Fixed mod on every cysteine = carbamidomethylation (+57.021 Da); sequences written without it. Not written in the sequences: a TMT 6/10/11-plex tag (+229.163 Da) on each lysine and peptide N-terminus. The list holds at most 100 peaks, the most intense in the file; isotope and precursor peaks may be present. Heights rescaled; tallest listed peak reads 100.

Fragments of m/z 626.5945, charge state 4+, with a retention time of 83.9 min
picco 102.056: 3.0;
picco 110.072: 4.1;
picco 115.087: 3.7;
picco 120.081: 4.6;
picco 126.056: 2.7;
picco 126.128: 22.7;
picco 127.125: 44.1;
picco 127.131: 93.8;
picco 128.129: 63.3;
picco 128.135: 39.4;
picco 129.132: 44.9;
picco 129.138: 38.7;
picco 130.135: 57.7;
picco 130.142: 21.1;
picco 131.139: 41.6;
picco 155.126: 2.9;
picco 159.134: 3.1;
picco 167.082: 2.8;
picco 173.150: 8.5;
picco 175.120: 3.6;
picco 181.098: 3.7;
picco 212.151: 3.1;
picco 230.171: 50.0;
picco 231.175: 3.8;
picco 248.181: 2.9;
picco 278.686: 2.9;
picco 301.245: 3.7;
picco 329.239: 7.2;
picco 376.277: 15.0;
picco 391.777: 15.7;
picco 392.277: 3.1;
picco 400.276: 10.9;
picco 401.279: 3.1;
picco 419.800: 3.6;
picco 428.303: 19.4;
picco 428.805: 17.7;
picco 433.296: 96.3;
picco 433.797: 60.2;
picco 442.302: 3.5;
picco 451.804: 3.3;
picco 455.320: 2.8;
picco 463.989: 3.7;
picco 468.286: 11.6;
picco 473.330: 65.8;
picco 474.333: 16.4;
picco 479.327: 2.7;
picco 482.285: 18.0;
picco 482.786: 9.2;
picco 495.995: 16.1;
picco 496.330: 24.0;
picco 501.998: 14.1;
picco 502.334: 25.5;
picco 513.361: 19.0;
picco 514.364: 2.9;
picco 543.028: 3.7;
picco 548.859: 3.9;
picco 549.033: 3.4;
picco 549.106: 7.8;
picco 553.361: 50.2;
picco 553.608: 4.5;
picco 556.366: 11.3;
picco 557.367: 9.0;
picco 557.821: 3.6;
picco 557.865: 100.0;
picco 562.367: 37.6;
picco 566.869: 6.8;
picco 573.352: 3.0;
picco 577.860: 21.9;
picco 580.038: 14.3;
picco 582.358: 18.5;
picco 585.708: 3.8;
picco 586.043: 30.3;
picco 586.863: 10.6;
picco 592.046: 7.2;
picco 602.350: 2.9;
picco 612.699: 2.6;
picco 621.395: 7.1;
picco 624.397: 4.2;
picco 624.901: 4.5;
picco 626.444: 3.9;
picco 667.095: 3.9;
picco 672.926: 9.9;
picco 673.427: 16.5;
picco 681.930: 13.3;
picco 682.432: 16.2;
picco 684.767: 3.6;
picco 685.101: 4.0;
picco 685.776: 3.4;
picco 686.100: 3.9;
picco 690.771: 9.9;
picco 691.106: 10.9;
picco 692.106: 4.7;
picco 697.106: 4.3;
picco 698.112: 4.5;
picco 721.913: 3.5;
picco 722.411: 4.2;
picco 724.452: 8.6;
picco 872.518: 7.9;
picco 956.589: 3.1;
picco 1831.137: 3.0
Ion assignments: 126.13 = tag reporter | 127.13 = tag reporter | 127.13 = tag reporter | 128.13 = tag reporter | 128.14 = tag reporter | 129.13 = tag reporter | 129.14 = tag reporter | 130.14 = tag reporter | 130.14 = tag reporter | 131.14 = tag reporter | 230.17 = whole tag | 231.18 = whole tag isotope | 278.69 = y3-H3PO4++ | 301.25 = a1+ | 329.24 = b1+ | 376.28 = y1+ | 391.78 = b5++ | 392.28 = b5++ isotope | 400.28 = b2+ | 401.28 = b2+ isotope | 433.30 = b6-H3PO4++ | 433.80 = b6-H3PO4++ isotope | 455.32 = y2-H2O+ | 473.33 = y2+ | 474.33 = y2+ isotope | 482.29 = b6++ | 482.79 = b6++ isotope | 513.36 = b3+ | 514.36 = b3+ isotope | 556.37 = y3-H3PO4+ | 721.91 = y9-H3PO4++ | 722.41 = y9-H3PO4++ isotope | 724.45 = y5-H3PO4+
Call: VAIIRT(+79.97)PPKS(+79.97)PAT(+79.97)PK
Confidence in the match: confident
Mods: phosphorylation on T6, phosphorylation on S10 and phosphorylation on T13
Theoretical neutral mass: 2502.3386 Da
Explained intensity: 57%
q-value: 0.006
From protein: Microtubule-associated protein 2 (Map2, P20357)
Order not fixed by the main ion series: I4-R5, P7-T13

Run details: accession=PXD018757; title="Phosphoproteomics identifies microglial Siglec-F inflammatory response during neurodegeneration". The sample was taken from Mus musculus. Recorded for this sample: method: TMT labelled, phosphopeptide enrichment, LC-MS/MS. Digested with trypsin. The fragments were produced by HCD.